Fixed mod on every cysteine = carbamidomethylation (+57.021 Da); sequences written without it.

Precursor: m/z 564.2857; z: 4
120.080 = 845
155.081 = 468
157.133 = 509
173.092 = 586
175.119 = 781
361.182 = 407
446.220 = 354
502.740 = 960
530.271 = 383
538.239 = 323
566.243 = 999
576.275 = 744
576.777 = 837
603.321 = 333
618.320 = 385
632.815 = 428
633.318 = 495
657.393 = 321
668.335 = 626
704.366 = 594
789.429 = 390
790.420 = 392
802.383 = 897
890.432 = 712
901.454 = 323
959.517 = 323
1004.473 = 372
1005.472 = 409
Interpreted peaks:
- y1, 175.119
- y3, 361.182
- y5, 603.321
- y6, 704.366
- y8, 890.432
- y9, 1004.473
- y9++, 502.740
- y10++, 576.275
- y11++, 632.815
- y12++, 668.335
- b5-H2O, 530.271
- b8-H2O, 802.383
- b9-H2O, 901.454
- a2, 173.092
- immonium F, 120.080
- y10++ 13C, 576.777
- y11++ 13C, 633.318
- y9 13C, 1005.472
Shortlist:
#1 EAPLHASNVAIFNGETNKADR (90%)
Elemental formula: C96H152N30O33
Monoisotopic mass: 2253.1138 Da
Explained intensity: 71%
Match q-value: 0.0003

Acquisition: Recorded for this sample: material: biological traces on historical clothing; extract: SDS-PAGE single band, trypsin digest. The proteins had been digested by trypsin. Spectra from Orbitrap Astral.